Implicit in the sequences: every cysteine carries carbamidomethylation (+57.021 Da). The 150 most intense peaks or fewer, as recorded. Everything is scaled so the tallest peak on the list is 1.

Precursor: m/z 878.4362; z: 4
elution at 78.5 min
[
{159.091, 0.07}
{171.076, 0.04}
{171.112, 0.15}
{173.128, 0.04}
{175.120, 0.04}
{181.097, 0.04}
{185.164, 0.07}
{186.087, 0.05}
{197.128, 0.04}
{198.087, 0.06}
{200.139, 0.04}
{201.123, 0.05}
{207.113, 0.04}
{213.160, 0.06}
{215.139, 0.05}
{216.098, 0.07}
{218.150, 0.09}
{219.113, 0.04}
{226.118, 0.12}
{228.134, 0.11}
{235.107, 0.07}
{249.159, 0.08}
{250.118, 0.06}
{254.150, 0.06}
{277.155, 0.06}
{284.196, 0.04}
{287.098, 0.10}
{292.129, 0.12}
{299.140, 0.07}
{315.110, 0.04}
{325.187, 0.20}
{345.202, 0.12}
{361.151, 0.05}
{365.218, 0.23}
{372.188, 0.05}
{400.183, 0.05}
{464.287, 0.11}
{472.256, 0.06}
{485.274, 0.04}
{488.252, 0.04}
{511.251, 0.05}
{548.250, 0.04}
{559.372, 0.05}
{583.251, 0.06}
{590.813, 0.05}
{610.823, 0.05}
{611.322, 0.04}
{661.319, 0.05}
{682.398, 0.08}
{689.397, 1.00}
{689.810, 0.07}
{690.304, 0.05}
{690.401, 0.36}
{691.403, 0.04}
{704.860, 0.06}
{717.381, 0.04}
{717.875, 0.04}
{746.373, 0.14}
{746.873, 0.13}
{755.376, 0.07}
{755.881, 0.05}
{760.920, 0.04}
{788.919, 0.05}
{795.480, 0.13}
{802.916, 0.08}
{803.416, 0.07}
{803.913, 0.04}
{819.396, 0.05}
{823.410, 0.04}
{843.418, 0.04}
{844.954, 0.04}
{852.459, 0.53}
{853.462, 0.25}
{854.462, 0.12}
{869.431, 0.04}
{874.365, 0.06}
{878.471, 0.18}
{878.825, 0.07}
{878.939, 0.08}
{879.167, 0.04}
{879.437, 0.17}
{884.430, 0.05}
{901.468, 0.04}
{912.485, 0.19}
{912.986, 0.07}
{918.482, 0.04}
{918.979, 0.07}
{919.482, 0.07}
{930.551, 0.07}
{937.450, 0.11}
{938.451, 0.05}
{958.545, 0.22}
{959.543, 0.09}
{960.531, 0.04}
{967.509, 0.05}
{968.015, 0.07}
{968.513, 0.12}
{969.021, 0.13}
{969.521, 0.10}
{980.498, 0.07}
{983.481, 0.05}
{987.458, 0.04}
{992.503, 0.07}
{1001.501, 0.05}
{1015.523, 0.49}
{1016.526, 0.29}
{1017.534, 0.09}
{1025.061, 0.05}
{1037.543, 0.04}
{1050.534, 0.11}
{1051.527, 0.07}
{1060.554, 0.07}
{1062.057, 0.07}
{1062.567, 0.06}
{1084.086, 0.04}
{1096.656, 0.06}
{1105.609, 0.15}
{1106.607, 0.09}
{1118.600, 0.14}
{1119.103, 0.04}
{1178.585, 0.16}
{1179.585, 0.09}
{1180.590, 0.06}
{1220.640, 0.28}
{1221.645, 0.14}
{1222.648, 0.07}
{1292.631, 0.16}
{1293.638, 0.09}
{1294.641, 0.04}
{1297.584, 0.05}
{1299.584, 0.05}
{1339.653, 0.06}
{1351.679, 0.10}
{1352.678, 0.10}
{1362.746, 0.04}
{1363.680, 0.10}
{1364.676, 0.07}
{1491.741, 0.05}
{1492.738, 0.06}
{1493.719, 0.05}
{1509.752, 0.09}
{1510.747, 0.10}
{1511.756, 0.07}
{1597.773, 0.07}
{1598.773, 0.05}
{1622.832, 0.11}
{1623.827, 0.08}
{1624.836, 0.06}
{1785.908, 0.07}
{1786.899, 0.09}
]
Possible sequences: {"AVINQRLYFDMGTLYQSFANYYYPQVFAK": "very strong"}
Modifications: none | Precursor mass error: +1.1 ppm | Explained intensity: 66% | Bond coverage: 22 of 28 | From protein: Glutathione S-transferase D1 (GstD1, P20432) | Protein's organism: Drosophila melanogaster | Measured neutral mass: 3509.716 Da
Matched peaks: y6 689.397 | y7 852.459 | y8 1015.523 | y6 isotope 690.401 | y8 isotope 1016.526 | b10 1220.640 | y7 isotope 853.462 | y3 365.218 | b8 958.545 | int. PQV 325.187 | y10 1292.631 | y9 1178.585 | b2 171.112 | b9 1105.609 | b13-18(2+) 746.373 | b10 isotope 1221.645 | b7 795.480 | b13-18(2+) isotope 746.873 | y6(2+) 345.202 | int. YQ 292.129 | y7 2nd isotope 854.462 | int. PQ 226.118 | b14 1622.832 | int. IN 228.134 | y4 464.287 | y12 1510.747 | b11 1351.679 | b11 isotope 1352.678 | b15 isotope 1786.899 | b9 isotope 1106.607 | b13 1509.752 | y8 2nd isotope 1017.534 | y9 isotope 1179.585 | y10 isotope 1293.638 | b8 isotope 959.543 | y2 218.150 | b14-18(2+) 802.916 | int. LY-28 249.159 | b14 isotope 1623.827 | b6 682.398 | b10 2nd isotope 1222.648 | b15 1785.908 | b13(2+) 755.376 | int. QS 216.098 | a8 930.551 | int. SF 235.107 | y13 1597.773 | y12 isotope 1511.756 | int. VI-28 185.164 | b14-18(2+) isotope 803.416 | b14 2nd isotope 1624.836 | int. PQVF 472.256 | b12(2+) 704.860 | int. LY 277.155 | b13-18 isotope 1492.738 | int. VI 213.160 | y9 2nd isotope 1180.590 | int. QS-18 198.087 | b10(2+) 610.823 | y2-17 201.123 | y13 isotope 1598.773 | int. TL 215.139 | b13-18 1491.741 | int. AN 186.087 | b13(2+) isotope 755.881 | y12-17 1493.719 | y2-18 200.139 | y6 2nd isotope 691.403 | b10(2+) isotope 611.322 | int. SF-28 207.113 | y10 2nd isotope 1294.641 | int. TL-18 197.128 | int. YPQV 488.252 | b3 284.196 | b14-18(2+) 2nd isotope 803.913 | int. FA 219.113

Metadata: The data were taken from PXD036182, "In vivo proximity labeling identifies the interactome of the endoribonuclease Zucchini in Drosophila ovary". The sample derives from Drosophila melanogaster. Recorded for this sample: material: ovary; genotype: transgenic Zucchini-TurboID; treatment: bait: Zucchini-TurboID; extract: streptavidin-enriched biotinylated peptides. Proteolytic enzyme: trypsin. Tandem mass spectra were obtained on Orbitrap Eclipse by means of HCD fragmentation.